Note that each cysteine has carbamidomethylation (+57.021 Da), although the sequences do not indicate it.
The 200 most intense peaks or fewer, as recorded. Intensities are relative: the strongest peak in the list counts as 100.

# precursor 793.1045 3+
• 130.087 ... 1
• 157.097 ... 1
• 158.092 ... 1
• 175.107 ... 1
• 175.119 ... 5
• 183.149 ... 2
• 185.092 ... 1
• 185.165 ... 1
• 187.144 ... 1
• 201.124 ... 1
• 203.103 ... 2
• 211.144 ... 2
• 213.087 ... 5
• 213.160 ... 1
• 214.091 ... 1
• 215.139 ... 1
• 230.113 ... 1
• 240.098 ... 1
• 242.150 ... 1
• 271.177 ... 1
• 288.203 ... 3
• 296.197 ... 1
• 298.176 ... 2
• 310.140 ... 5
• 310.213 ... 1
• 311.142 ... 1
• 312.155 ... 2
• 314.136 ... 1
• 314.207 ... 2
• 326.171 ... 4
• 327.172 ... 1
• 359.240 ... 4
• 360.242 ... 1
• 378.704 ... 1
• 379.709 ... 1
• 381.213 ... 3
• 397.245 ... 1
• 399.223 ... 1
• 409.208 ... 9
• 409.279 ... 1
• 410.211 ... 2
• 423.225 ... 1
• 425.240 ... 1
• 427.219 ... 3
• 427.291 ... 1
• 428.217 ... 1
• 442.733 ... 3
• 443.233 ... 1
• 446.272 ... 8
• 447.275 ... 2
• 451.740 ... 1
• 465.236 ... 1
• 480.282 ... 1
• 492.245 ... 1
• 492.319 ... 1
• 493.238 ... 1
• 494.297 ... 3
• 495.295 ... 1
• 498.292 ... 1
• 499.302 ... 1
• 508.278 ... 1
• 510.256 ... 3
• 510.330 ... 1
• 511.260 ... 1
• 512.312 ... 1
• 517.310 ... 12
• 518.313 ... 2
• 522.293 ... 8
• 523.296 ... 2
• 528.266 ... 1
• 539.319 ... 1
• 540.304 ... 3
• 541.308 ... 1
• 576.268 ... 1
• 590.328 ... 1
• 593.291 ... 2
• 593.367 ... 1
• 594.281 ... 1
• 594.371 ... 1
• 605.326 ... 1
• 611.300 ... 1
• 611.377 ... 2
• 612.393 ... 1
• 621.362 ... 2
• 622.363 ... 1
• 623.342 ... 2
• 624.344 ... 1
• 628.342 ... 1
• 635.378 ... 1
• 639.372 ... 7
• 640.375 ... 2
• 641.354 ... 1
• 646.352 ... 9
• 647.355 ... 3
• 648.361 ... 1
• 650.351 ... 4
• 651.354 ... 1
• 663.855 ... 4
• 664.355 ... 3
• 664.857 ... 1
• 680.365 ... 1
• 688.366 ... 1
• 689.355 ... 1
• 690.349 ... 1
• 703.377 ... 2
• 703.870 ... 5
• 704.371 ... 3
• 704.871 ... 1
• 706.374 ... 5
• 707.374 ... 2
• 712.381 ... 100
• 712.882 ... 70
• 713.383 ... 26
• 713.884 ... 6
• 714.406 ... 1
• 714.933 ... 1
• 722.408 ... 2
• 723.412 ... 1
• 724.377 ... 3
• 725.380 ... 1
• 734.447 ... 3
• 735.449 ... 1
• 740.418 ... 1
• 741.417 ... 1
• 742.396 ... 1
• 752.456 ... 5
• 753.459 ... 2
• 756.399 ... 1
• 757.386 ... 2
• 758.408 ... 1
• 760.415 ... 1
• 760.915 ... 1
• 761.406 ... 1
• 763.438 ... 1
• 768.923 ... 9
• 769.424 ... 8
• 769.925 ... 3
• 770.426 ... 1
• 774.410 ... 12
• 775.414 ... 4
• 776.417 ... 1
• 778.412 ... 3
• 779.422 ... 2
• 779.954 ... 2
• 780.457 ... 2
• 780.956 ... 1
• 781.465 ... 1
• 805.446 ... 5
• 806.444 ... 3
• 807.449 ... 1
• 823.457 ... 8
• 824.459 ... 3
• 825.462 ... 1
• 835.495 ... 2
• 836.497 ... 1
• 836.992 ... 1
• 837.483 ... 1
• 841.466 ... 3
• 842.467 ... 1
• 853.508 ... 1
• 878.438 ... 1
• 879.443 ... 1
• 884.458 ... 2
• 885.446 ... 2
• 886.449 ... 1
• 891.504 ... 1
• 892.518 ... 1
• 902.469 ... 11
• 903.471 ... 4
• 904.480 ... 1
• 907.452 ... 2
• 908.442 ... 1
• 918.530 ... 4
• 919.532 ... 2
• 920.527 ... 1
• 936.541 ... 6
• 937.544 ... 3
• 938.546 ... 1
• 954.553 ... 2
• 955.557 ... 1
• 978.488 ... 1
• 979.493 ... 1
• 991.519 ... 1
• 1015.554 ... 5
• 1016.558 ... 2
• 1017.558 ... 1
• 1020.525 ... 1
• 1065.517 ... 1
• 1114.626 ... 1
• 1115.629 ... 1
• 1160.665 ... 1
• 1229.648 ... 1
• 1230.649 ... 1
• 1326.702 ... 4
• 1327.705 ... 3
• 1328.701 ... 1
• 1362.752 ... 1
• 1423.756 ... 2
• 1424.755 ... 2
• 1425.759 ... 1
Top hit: TTPDITLVLPPDVIQQEASALR 99%
Modified residues: none; Molecular formula: C105H177N27O35; Monoisotopic mass: 2376.2900 Da; Cleavages seen: 17 of 21; Organism: Homo sapiens; Measured neutral mass: 2376.292 Da; Residues the ladder does not order: P3-I5, T6-L7
What each peak is:
y(1)-NH3: 158.092
a(2): 175.107
y(1): 175.119
int LP-CO: 183.149
b(2)-H2O: 185.092
int LV-CO: 185.165
int IT-CO: 187.144
b(2): 203.103
int LP: 211.144
int PD: 213.087
int LV: 213.160
int PD iso1: 214.091
int IT: 215.139
int ASA: 230.113
int IQ: 242.150
y(2)-NH3: 271.177
y(2): 288.203
int TLV-H2O: 296.197
int PPD: 310.140
int VLP: 310.213
int PPD iso1: 311.142
int PDV: 312.155
int TPD: 314.136
int TLV: 314.207
int PDI: 326.171
int PDI iso1: 327.172
y(3): 359.240
y(3) iso1: 360.242
y(7)-H2O^2: 378.704
int PPDV: 409.208
int PPDV iso1: 410.211
int LPPD: 423.225
int PDVI: 425.240
int TPDI: 427.219
int ITLV: 427.291
y(8)-H2O^2: 442.733
y(8)-H2O^2 iso1: 443.233
y(4): 446.272
y(4) iso1: 447.275
y(8)^2: 451.740
y(5)-H2O: 499.302
y(9)^2: 508.278
b(5)-H2O: 510.256
b(5)-H2O iso1: 511.260
y(5): 517.310
y(5) iso1: 518.313
int PPDVI: 522.293
int PPDVI iso1: 523.296
b(5): 528.266
int PDITL: 540.304
int PDITL iso1: 541.308
b(6)-H2O: 611.300
y(6)-H2O: 628.342
int PDITLV: 639.372
int PDITLV iso1: 640.375
y(6): 646.352
y(6) iso1: 647.355
y(6) iso2: 648.361
int PPDVIQ: 650.351
int PPDVIQ iso1: 651.354
y(12)^2: 663.855
y(12)^2 iso1: 664.355
y(12)^2 iso2: 664.857
y(13)-H2O^2: 703.377
y(13)-NH3^2: 703.870
y(13)-NH3^2 iso1: 704.371
y(13)-NH3^2 iso2: 704.871
y(13)^2: 712.381
y(13)^2 iso1: 712.882
y(13)^2 iso2: 713.383
y(13)^2 iso3: 713.884
a(7): 714.406
b(7): 742.396
y(7)-H2O: 756.399
y(7)-NH3: 757.386
y(14)-NH3^2: 760.415
y(14)-NH3^2 iso1: 760.915
y(14)^2: 768.923
y(14)^2 iso1: 769.424
y(14)^2 iso2: 769.925
y(14)^2 iso3: 770.426
y(7): 774.410
y(7) iso1: 775.414
y(7) iso2: 776.417
b(8)-H2O: 823.457
b(8)-H2O iso1: 824.459
b(8)-H2O iso2: 825.462
b(8): 841.466
b(8) iso1: 842.467
y(8)-H2O: 884.458
y(8)-NH3: 885.446
y(8)-NH3 iso1: 886.449
y(8): 902.469
y(8) iso1: 903.471
y(8) iso2: 904.480
b(9)-H2O: 936.541
b(9)-H2O iso1: 937.544
b(9)-H2O iso2: 938.546
b(9): 954.553
b(9) iso1: 955.557
y(9): 1015.554
y(9) iso1: 1016.558
y(9) iso2: 1017.558
y(10): 1114.626
y(10) iso1: 1115.629
y(11): 1229.648
y(11) iso1: 1230.649
y(12): 1326.702
y(12) iso1: 1327.705
y(12) iso2: 1328.701
b(13): 1362.752
y(13): 1423.756
y(13) iso1: 1424.755
y(13) iso2: 1425.759

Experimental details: Organism: Homo sapiens. Fragmentation technique: HCD.